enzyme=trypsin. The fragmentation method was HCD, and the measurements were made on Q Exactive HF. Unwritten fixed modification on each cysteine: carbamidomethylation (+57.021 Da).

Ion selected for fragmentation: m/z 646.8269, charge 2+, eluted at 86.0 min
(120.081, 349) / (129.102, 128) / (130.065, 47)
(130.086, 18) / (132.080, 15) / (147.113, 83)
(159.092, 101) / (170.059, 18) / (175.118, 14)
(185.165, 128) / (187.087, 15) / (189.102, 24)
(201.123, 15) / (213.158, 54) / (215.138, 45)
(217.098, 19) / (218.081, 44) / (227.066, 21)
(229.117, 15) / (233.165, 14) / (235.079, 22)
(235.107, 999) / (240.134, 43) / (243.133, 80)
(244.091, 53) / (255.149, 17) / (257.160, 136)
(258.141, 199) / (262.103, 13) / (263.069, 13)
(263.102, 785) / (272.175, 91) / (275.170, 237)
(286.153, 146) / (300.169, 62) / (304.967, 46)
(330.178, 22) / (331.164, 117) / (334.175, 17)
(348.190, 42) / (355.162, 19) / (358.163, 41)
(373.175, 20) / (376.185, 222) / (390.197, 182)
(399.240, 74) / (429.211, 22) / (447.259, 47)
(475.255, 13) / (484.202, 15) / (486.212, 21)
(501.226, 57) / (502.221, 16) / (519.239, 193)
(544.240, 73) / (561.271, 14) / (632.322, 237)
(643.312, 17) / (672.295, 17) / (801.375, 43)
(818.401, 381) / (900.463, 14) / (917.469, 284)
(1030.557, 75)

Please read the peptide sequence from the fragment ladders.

Precursor at m/z 646.8269 and 2+, hence neutral mass 1291.639 Da.

y ions in order from the C-terminus, measured from water plus a proton (19.018):
y1 147.113: +128.095 = K
y2 275.170: +128.057 = Q
y3 390.197: +115.027 = D
y4 519.239: +129.042 = E
y5 632.322: +113.083 = L/I
y6 818.401: +186.079 = W
y7 917.469: +99.068 = V
y8 1030.557: +113.088 = L/I
Interval from the last y ion to the full peptide (MH+): 262.09 = a gap consistent with D + F, or M + M

b series, N-terminal end first, starting from the mass of a proton (1.007):
b2 263.102: +262.095 = a gap consistent with D + F, or M + M
b3 376.185: +113.083 = L/I
b4 475.255: +99.070 = V

That gives [gap 262.095]LVWLEDQK; these steps do not settle the rest. I and L are not distinguished.

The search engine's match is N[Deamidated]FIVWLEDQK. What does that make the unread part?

- N[Deamidated]F: calculated 262.095, observed 262.095
The whole peptide comes to 1291.645 Da, against 1291.639 measured.

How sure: very strong
Assignments:
120.081 imm(F)
129.102 y1-H2O
130.086 y1-NH3
147.113 y1
159.092 imm(W)
185.165 internal IV-CO
213.158 internal IV
215.138 internal LE-CO
235.107 a2
243.133 internal LE
244.091 internal DQ
257.160 y2-H2O
258.141 y2-NH3
263.102 b2
272.175 internal WL-CO
275.170 y2
286.153 internal VW
300.169 internal WL
348.190 a3
373.175 y3-NH3
376.185 b3
390.197 y3
399.240 internal IVW
429.211 internal WLE
447.259 a4
475.255 b4
501.226 y4-H2O
519.239 y4
544.240 internal WLED
632.322 y5
801.375 y6-NH3
818.401 y6
917.469 y7
1030.557 y8